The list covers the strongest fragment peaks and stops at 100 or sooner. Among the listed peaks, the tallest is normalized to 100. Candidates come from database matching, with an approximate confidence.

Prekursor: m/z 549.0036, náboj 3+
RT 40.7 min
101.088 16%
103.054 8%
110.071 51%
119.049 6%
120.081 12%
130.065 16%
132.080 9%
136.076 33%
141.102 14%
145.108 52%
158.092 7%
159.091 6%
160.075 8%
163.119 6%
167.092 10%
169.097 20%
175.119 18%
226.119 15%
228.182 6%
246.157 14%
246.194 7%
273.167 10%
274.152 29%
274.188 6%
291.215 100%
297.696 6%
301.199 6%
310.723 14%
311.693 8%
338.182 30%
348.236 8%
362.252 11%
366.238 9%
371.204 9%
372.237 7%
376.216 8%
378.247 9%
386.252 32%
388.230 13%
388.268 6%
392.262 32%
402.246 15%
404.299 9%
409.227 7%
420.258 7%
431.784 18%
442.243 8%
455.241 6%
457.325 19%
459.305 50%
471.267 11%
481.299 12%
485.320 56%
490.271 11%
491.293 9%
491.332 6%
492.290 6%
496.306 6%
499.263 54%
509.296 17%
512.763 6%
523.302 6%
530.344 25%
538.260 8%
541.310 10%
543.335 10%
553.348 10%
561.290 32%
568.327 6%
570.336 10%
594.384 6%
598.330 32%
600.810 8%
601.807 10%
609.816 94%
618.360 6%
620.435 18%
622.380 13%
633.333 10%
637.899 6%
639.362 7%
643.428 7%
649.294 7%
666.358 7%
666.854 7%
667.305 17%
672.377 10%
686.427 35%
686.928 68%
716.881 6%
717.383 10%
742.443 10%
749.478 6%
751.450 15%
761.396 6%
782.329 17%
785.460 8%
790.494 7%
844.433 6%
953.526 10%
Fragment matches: cleaved tag 145.108, a1 246.157, b1 274.152, y1-NH3 274.188, y1 291.215, y3(2+) 310.723, y4-H2O(2+) 366.238, b2 371.204, y5(2+) 431.784, b3 442.243, y6(2+) 496.306, b4-H2O 523.302, b4 541.310, y3 620.435, y9(2+) 637.899, y10(2+) 686.427, y4 749.478
Top candidate: [iTRAQ4plex]-EPAVLELEGK[iTRAQ4plex]K[iTRAQ4plex]
Probability: 0.99
PTMs: an iTRAQ 4-plex tag on the N-terminus, an iTRAQ 4-plex tag on K10 and an iTRAQ 4-plex tag on K11; Elemental formula: C66[13C]9H129N16[15N]3O21; Error: +4.0 ppm; Share of listed intensity explained: 22%; Bond coverage: 9 of 10; Protein: Adenylyl cyclase-associated protein 1 (CAP1, Q01518); Position in protein: 318-328; Taxon: Homo sapiens; Neutral mass: 1643.989 Da; Residues whose order the peaks leave open: G9-K10

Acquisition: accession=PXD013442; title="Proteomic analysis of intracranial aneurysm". Source species: Homo sapiens. Sample details: material: brain vessel tissue; groups in itraq mix: control and three intracranial aneurysm subgroups (pooled). Proteins were proteolysed with trypsin. Fragmentation by HCD; spectra measured on LTQ Orbitrap.